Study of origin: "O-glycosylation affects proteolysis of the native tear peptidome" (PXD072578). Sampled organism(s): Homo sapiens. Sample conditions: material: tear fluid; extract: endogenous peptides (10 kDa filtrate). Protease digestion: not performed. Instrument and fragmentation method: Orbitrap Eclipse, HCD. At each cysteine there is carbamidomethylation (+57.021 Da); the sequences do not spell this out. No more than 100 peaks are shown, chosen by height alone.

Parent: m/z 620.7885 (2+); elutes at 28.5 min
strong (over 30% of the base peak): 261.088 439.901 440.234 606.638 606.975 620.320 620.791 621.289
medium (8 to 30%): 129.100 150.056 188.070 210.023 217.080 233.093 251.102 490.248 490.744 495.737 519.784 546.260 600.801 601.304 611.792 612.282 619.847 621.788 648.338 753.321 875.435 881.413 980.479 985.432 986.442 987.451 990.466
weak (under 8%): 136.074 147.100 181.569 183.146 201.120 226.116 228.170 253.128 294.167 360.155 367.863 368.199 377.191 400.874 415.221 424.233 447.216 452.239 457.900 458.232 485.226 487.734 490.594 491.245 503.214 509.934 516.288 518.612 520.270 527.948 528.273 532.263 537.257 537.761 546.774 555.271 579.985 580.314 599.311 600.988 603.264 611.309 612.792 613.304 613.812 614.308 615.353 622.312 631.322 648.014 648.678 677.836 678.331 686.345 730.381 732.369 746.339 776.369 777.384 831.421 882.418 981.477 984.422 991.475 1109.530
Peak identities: 150.06 is y1; 233.09 is a2; 251.10 is y2; 261.09 is b2; 360.16 is b3; 490.74 is y8²⁺; 491.25 is y8²⁺ iso1; 495.74 is b8²⁺; 516.29 is int(VKKC); 537.26 is b9-H2O²⁺; 537.76 is b9-H2O²⁺ iso1; 546.26 is b9²⁺; 555.27 is y9²⁺; 599.31 is b5-NH3; 753.32 is y6; 776.37 is b6; 875.44 is b7; 881.41 is y7; 882.42 is y7 iso1; 980.48 is y8; 981.48 is y8 iso1; 990.47 is b8; 991.48 is b8 iso1; 1109.53 is y9
First choice: MEVKKCVDTM
Confidence in the match: 0.99
Competing matches: none
Modifications: only the fixed ones
Precursor mass error: -3.0 ppm
Bonds covered: 8 of 9
Protein: Secretoglobin family 1D member 1 (SCGB1D1, O95968)
Residues: 60-69
Species: Homo sapiens
Observed mass: 1239.562 Da
Order taken from the database: K5-C6